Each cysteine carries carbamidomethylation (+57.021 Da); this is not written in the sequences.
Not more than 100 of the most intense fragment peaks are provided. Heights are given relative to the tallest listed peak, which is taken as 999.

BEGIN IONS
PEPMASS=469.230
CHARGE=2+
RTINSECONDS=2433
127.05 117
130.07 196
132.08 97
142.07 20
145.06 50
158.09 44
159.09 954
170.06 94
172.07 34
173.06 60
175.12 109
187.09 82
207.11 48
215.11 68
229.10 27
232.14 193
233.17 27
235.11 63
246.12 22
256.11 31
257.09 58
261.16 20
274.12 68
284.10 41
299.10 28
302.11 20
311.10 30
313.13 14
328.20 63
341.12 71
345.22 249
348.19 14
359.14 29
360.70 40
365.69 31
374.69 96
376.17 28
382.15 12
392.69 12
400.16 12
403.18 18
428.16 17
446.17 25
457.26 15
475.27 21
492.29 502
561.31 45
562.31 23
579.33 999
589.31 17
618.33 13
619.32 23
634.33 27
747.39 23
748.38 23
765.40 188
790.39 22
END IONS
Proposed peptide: GDWSFLGR
How sure: 99%
PTMs: none; Explained intensity: 79%; Protein match: Gap junction alpha-3 protein (GJA3, Q9Y6H8); Position in protein: 2-9; Species: Homo sapiens; Neutral mass: 936.445 Da; Stretches of unproven order: G1-D2
Peak assignments: a2 at 145.06 | y1-17 at 158.09 | W immonium at 159.09 | b2 at 173.06 | y1 at 175.12 | int(SF-28) at 207.11 | y2-17 at 215.11 | y2 at 232.14 | int(FL-28) at 233.17 | int(SF) at 235.11 | int(WS-28) at 246.12 | int(WS-18) at 256.11 | int(FL) at 261.16 | int(WS) at 274.12 | int(DW) at 302.11 | y3-17 at 328.20 | b3-18 at 341.12 | y3 at 345.22 | int(SFL) at 348.19 | b3 at 359.14 | y6-17^2+ at 374.69 | b4-18 at 428.16 | b4 at 446.17 | y4-17 at 475.27 | y4 at 492.29 | y5-18 at 561.31 | y5 at 579.33 | y6-18 at 747.39 | y6-17 at 748.38 | y6 at 765.40

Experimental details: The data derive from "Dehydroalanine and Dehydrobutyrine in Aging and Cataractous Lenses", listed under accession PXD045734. The sample is from Homo sapiens. The sample: material: lens fiber cells; extract: urea-insoluble fraction. The sample was digested using trypsin. The measurements used Q Exactive as the mass spectrometer and HCD for fragmentation.